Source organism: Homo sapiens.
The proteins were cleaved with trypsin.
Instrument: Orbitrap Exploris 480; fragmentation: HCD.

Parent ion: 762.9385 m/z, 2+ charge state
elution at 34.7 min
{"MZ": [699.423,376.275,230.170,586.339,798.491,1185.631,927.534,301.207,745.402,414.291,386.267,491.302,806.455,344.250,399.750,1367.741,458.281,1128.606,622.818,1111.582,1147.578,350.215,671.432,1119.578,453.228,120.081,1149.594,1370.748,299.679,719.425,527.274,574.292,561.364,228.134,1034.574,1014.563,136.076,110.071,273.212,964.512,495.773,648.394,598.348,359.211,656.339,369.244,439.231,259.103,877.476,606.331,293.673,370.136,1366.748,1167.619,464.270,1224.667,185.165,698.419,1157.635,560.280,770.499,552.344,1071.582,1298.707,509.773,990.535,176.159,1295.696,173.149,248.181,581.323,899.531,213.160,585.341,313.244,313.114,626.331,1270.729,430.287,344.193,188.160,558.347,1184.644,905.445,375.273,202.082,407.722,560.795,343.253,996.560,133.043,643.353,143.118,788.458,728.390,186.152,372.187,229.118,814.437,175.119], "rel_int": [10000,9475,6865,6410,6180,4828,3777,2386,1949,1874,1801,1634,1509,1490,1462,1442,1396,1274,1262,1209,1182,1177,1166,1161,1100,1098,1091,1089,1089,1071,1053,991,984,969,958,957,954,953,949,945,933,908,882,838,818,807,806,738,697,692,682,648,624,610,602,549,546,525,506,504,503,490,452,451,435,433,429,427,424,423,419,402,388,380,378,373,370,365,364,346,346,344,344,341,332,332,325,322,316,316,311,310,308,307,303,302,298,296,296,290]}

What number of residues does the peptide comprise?
Number of residues: 10.

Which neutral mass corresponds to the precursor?
By the relation M = (m/z − 1.00728) × 2, M is 1523.862 Da.

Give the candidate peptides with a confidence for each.
[TMT6plex]-AIFSASIDDK[TMT6plex] (prob. 0.99)

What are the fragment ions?
immonium F 120.08; intact tag 230.17; a1+ 273.21; b1+ 301.21; y1+ 376.28; b2+ 414.29; y2+ 491.30; b3+ 561.36; y3+ 606.33; b4+ 648.39; b5+ 719.43; b6-H2O+ 788.46; b6+ 806.46; y6+ 877.48; y7+ 964.51; b8+ 1034.57; y8+ 1111.58; b9+ 1149.59; y9+ 1224.67

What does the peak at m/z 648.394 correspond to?
mz=648.394; ion=b4+; description=the first 4 residues (AIFS), charge 1+

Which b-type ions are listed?
b1, b2, b3, b4, b5, b6, b8 and b9.

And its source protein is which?
Very low-density lipoprotein receptor (VLDLR, P98155), residues 492 to 501.